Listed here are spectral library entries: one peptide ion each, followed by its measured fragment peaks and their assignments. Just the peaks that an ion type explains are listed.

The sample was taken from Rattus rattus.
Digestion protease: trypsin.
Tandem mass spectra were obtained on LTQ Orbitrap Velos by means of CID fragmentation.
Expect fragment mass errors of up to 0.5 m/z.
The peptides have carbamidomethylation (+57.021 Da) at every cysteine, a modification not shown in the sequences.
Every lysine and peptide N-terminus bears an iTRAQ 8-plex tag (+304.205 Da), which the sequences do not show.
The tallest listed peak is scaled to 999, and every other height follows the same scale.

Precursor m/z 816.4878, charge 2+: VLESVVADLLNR
[
picco 376.39: 181 = a1
picco 402.33: 43 = y3
picco 404.31: 711 = b1
picco 405.42: 66 = b1 M+1
picco 489.42: 62 = a2
picco 515.29: 810 = y4
picco 516.31: 170 = y4 M+1
picco 517.34: 291 = b2
picco 646.48: 267 = b3
picco 647.39: 91 = b3 M+1
picco 701.45: 201 = y6
picco 702.39: 48 = y6 M+1
picco 705.54: 42 = a4
picco 715.49: 143 = b4-H2O
picco 733.50: 118 = b4
picco 734.63: 47 = b4 M+1
picco 832.64: 206 = b5
picco 899.51: 111 = y8
picco 931.61: 172 = b6
picco 932.59: 83 = b6 M+1
picco 986.65: 454 = y9
picco 987.68: 223 = y9 M+1
picco 1002.69: 58 = b7
picco 1099.79: 49 = b8-H2O
picco 1115.68: 334 = y10
picco 1116.69: 105 = y10 M+1
picco 1117.67: 458 = b8
picco 1118.69: 199 = b8 M+1
picco 1228.68: 999 = y11
picco 1229.72: 556 = y11 M+1
picco 1343.87: 45 = b10
]
Confidence: near certain

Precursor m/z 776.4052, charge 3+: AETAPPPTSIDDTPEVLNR
[
picco 289.32: 219 = y2
picco 376.36: 68 = b1
picco 402.31: 190 = y3
picco 501.42: 57 = y4
picco 606.47: 86 = b3
picco 659.43: 140 = b4-H2O
picco 677.41: 999 = b4
picco 678.45: 259 = b4 M+1
picco 727.44: 563 = y6
picco 728.41: 153 = y6 M+1
picco 801.08: 52 = b13^2
picco 828.42: 87 = y7
picco 943.56: 99 = y8
picco 1040.57: 122 = y9-H2O
picco 1041.59: 100 = y9-H2O M+1
picco 1058.60: 153 = y9
picco 1059.52: 122 = y9 M+1
]
Confidence: near certain